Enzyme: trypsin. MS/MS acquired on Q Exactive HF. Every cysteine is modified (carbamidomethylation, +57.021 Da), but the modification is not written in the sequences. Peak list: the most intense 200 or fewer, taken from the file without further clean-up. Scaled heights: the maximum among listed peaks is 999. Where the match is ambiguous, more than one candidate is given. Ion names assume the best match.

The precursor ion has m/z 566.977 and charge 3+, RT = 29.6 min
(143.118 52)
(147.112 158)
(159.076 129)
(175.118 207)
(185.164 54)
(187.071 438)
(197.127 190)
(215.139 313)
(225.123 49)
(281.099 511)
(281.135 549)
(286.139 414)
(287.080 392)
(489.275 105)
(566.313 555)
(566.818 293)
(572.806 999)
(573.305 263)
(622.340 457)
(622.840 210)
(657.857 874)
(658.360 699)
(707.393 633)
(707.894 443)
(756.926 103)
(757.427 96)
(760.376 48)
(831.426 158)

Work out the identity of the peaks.
175.118 -> y1 | 489.275 -> y4 | 831.426 -> y7 | 572.806 -> y11(2+) | 622.340 -> y12(2+) | 657.857 -> y13(2+) | 707.393 -> y14(2+) | 756.926 -> y15(2+) | 187.071 -> b2 | 286.139 -> b3 | 159.076 -> a2 | 573.305 -> y11(2+) isotope | 622.840 -> y12(2+) isotope | 658.360 -> y13(2+) isotope | 707.894 -> y14(2+) isotope | 757.427 -> y15(2+) isotope

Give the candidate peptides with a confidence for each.
#1 GEVVAVGAGKLNDKGER [very high, 99%]

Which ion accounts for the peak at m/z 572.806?
The peak at m/z 572.806 belongs to y11(2+), i.e. the last 11 residues (GAGKLNDKGER), charge 2+.

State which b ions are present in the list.
b2 and b3.